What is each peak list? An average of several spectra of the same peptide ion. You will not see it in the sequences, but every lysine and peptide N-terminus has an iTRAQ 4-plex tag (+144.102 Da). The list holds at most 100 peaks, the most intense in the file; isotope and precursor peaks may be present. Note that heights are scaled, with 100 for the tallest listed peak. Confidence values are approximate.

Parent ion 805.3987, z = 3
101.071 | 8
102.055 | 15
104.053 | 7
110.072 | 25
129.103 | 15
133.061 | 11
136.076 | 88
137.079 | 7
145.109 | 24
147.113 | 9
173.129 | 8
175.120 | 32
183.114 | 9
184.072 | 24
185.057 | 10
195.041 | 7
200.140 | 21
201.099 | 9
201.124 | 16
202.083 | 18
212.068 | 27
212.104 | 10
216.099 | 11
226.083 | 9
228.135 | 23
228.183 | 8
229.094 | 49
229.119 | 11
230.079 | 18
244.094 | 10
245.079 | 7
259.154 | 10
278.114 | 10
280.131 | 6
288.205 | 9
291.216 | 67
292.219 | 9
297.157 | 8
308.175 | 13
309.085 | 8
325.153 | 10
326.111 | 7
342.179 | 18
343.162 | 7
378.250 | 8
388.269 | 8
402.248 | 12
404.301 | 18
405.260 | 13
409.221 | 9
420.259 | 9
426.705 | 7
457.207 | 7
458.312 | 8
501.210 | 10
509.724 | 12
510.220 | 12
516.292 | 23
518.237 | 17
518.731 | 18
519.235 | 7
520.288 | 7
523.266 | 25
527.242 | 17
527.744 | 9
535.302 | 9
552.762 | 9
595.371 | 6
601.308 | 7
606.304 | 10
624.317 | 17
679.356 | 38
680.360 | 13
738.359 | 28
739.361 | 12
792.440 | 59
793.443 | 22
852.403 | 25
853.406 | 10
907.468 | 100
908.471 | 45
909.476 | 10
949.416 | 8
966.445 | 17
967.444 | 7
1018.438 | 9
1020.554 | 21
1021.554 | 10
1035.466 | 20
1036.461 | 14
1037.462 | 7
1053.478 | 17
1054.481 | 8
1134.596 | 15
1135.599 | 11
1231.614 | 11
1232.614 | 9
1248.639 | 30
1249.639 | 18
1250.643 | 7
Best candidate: YTNTNNNSINNIDLYNNIR (99%)
Mods: only the fixed ones; Elemental formula: C99[13C]3H160N31[15N]O36; Calculated monoisotopic mass: 2413.1744 Da; Cleavages seen: 18 of 18
Peak labels: y1 = 175.12, y2 = 288.21, y3 = 402.25, y4 = 516.29, y5 = 679.36, y6 = 792.44, y7 = 907.47, y8 = 1020.55, y9 = 1134.60, y10 = 1248.64, b1 = 308.18, b2 = 409.22, b3 = 523.27, b4 = 624.32, b5 = 738.36, b6 = 852.40, b7 = 966.45, b8 = 1053.48, y10-NH3 = 1231.61, b4-H2O = 606.30, b7-NH3 = 949.42, b8-H2O = 1035.47, int SI-CO = 173.13, int SI-H2O = 183.11, int NS-H2O = 184.07, int IN-CO = 200.14, int NN-CO = 201.10, int SI = 201.12, int NS = 202.08, int TN = 216.10, int IN = 228.14, int NN = 229.09, int ID = 229.12, int YN = 278.11, int INN = 342.18, int NID = 343.16, int NNID = 457.21, imm Y = 136.08, cleaved tag = 145.11, imm Y M+1 = 137.08, y5 M+1 = 680.36, b5 M+1 = 739.36, y6 M+1 = 793.44, b6 M+1 = 853.41, y7 M+1 = 908.47, y7 M+2 = 909.48, b7 M+1 = 967.44, y8 M+1 = 1021.55, b8-H2O M+1 = 1036.46, b8-H2O M+2 = 1037.46, b8 M+1 = 1054.48, y9 M+1 = 1135.60, y10-NH3 M+1 = 1232.61, y10 M+1 = 1249.64, y10 M+2 = 1250.64

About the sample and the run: Organism(s): Plasmodium falciparum. Fragmentation was done with HCD.